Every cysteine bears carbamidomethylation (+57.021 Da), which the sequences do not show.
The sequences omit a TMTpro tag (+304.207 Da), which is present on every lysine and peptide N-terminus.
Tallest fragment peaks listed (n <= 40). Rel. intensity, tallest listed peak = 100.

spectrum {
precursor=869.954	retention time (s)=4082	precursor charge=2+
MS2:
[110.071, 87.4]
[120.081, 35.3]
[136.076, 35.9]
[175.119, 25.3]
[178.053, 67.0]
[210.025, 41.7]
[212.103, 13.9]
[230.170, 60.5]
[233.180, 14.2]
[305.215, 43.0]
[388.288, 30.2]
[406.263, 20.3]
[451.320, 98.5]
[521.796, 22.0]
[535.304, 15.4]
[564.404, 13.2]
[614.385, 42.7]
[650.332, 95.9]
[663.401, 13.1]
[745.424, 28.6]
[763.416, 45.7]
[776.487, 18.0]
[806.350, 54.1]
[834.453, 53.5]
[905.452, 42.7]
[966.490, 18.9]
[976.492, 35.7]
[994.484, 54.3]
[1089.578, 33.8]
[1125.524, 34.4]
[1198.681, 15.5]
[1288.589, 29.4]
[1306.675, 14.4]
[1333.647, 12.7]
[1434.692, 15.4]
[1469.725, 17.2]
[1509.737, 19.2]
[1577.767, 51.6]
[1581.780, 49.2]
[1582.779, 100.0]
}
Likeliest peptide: TEDLACMYK [0.99]
Molecular formula: C63[13C]14H125N13[15N]4O23S2; Calculated monoisotopic mass: 1737.8927 Da; Matched intensity: 49%; Cleavages seen: 8 of 8; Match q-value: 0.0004; Residues the ladder does not order: none
Assignments: 136.076: Y immonium | 305.215: tag ion | 406.263: b1 | 451.320: y1 | 535.304: b2 | 614.385: y2 | 650.332: b3 | 745.424: y3 | 763.416: b4 | 834.453: b5 | 905.452: y4 | 966.490: a6 | 976.492: y5 | 994.484: b6 | 1089.578: y6 | 1125.524: b7 | 1288.589: b8 | 1333.647: y8

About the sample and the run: The study covers Acyrthosiphon pisum and Mus musculus. Recorded for this sample: material: tissue membrane protein fraction (pooled TMT mix of six tissues); tmt channels: kidney, heart, brain, liver, brown adipose tissue, white adipose tissue (2 replicates each), tissue mixture; extract: SDC-ACE enriched de-palmitoylated peptides; method: TMTpro labelling, high pH RP fractionation, Orbitrap Exploris 480, HCD; fraction: high pH fraction 04. Peptides were generated by digestion with trypsin. Fragmentation method: HCD.